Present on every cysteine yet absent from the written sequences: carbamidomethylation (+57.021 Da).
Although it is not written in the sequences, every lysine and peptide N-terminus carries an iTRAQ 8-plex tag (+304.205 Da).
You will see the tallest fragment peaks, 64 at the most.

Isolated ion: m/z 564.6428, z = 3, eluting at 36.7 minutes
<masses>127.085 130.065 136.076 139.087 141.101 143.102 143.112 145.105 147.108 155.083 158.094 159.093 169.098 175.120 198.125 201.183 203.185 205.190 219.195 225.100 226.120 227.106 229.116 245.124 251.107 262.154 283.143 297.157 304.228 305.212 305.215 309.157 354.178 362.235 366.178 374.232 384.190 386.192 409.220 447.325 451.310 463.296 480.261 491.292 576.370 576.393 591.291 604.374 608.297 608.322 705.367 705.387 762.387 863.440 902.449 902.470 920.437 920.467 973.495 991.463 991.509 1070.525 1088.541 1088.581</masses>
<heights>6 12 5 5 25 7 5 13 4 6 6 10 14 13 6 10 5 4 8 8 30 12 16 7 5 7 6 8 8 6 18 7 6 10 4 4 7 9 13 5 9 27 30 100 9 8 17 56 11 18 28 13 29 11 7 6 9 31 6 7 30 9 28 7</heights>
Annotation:
| m/z | ion |
|---|---|
| 127.085 | internal GP-CO |
| 155.083 | internal GP |
| 158.094 | y1-NH3 |
| 159.093 | immonium W |
| 169.098 | internal PA |
| 175.120 | y1 |
| 198.125 | internal PQ-CO |
| 226.120 | internal PQ |
| 245.124 | y2-NH3 |
| 262.154 | y2 |
| 283.143 | internal GPQ |
| 297.157 | internal PQA |
| 305.212 | intact tag |
| 354.178 | internal GPQA |
| 384.190 | internal TGPQ |
| 409.220 | y3 |
| 463.296 | a1 |
| 480.261 | y4 |
| 491.292 | b1 |
| 576.370 | a2 |
| 591.291 | y5-NH3 |
| 604.374 | b2 |
| 608.322 | y5 |
| 705.367 | y6 |
| 762.387 | y7 |
| 863.440 | y8 |
| 902.449 | y9-H2O |
| 920.467 | y9 |
| 973.495 | y10-H2O |
| 991.509 | y10 |
| 1070.525 | y11-H2O |
| 1088.541 | y11 |
Top candidate: WLPAGTGPQAFSR
Estimated confidence: confident
PTMs: only the fixed ones
Molecular formula: C71[13C]7H118N21[15N]O20
Intensity explained: 68%
Cleavages seen: 12 of 12
Protein: WH1 domain-containing protein (VASP, A0ABI8AJN7)
Precursor neutral mass: 1690.907 Da

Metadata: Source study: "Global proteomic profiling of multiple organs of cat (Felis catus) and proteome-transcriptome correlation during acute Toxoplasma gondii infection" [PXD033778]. Taxon: Felis catus. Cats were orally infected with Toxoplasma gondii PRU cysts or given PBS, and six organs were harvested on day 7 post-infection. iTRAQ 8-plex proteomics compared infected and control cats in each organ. Experimental condition: time: 7 days post-infection. Proteins were cut into peptides with trypsin. Acquisition instrument: TripleTOF 5600.